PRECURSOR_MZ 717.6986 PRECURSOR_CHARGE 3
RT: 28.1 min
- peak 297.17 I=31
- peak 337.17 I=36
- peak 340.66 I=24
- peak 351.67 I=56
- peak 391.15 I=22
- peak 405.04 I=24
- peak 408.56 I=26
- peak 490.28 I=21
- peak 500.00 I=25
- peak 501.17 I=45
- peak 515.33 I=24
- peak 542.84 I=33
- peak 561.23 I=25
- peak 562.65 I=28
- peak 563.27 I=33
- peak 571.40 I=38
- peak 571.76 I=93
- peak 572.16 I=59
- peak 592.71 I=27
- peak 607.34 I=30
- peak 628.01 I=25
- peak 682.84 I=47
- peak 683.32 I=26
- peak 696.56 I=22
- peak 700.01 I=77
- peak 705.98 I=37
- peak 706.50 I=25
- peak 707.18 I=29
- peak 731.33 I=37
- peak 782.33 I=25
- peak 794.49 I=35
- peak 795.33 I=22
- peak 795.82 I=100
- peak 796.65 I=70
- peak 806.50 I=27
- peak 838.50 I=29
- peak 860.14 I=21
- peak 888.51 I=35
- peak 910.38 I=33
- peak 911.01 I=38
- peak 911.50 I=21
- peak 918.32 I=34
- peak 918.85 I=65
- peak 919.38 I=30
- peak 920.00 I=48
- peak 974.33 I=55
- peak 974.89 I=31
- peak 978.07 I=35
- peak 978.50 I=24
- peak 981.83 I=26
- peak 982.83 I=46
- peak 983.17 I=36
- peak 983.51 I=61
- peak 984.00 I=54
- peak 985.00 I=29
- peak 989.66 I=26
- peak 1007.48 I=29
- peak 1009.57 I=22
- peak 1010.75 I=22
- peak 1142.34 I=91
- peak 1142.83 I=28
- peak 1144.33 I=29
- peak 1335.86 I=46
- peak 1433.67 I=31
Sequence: GKEFVTSFLPNN(deam)NNKEPSK (very low) or GKEFVTSFLPN(deam)NNNKEPSK (very low) or GKEFVTSFLPNNNN(deam)KEPSK (very low) or GKEFVTSFLPNNN(deam)NKEPSK (very low)
Protein: PRIT domain-containing protein (A0AAU7BBB6)
Peak assignments for the leading candidate: 351.67 y6(2+), 571.76 y10(2+), 795.82 y14(2+), 918.85 y16(2+), 983.51 y17(2+), 561.23 b5, 1009.57 b9, 782.33 b14(2+), 911.01 b16(2+), 297.17 b3-18, 731.33 b7-18

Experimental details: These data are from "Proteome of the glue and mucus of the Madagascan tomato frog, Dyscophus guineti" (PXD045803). Organism(s): Dyscophus guineti. Sample conditions: time: adult. Digestion protease: trypsin. The mass spectrometer was Q Exactive. MS2 resolution: low (0.5 m/z tolerance).